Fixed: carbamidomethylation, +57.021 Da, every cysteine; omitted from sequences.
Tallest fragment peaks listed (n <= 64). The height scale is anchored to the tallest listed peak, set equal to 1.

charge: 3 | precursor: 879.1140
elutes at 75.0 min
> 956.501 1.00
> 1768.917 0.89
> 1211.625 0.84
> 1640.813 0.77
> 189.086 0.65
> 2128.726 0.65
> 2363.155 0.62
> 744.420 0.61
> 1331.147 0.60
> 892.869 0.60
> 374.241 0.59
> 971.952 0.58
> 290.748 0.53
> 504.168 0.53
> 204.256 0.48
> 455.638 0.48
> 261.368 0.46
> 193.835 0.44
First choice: TSVQALASTHPETTPGTPDLQENLK
Probability correct: 0.60
Other contenders: none close
Measured neutral mass: 2634.320 Da
Fragment annotation:
  956.501 y8
  1211.625 y11
  189.086 b2
  744.420 y6
  374.241 y3

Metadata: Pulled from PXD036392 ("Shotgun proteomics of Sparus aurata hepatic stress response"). Sample source (organism): Sparus aurata. Sample details: material: liver; trial: overcrowding; time: 54 days. Peptides were produced with trypsin as the protease. Instrument for these spectra: Q Exactive.